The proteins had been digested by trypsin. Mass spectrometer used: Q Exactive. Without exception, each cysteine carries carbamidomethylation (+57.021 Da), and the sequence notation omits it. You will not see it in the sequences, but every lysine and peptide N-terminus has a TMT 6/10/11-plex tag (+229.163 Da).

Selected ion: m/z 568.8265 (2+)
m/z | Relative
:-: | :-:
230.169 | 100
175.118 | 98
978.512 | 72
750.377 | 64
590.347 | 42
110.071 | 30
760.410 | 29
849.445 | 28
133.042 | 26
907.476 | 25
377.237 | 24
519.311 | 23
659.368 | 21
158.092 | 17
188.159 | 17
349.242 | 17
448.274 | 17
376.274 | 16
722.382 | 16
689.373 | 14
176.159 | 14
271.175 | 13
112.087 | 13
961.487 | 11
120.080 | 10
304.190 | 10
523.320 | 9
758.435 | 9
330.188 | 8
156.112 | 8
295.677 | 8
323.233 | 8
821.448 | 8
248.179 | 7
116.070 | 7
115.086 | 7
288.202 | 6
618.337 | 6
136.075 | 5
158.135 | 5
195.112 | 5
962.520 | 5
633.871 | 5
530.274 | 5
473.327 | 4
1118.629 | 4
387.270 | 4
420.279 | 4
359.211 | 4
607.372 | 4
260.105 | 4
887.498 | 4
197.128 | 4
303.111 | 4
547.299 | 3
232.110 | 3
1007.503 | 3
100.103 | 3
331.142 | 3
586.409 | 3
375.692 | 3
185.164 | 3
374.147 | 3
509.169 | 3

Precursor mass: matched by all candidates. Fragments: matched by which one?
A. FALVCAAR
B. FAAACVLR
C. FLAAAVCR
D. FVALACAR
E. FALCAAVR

FAAACVLR, candidate B.

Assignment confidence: 99%
Assignments:
- whole tag, 230.169
- y1, 175.118
- b5, 750.377
- b4, 590.347
- y7, 760.410
- b6, 849.445
- C(cam) immonium, 133.042
- b1, 377.237
- b3, 519.311
- y1-NH3, 158.092
- a1, 349.242
- b2, 448.274
- a5, 722.382
- y6, 689.373
- y2-NH3, 271.175
- R-NH3 immonium, 112.087
- F immonium, 120.080
- a6, 821.448
- y2, 288.202
- y5, 618.337
- b7, 962.520
- y4-NH3, 530.274
- y3, 387.270
- a2, 420.279
- internal CV, 260.105
- internal AAC, 303.111
- y4, 547.299
- internal CV-CO, 232.110
- internal ACV, 331.142
- internal AAAC, 374.147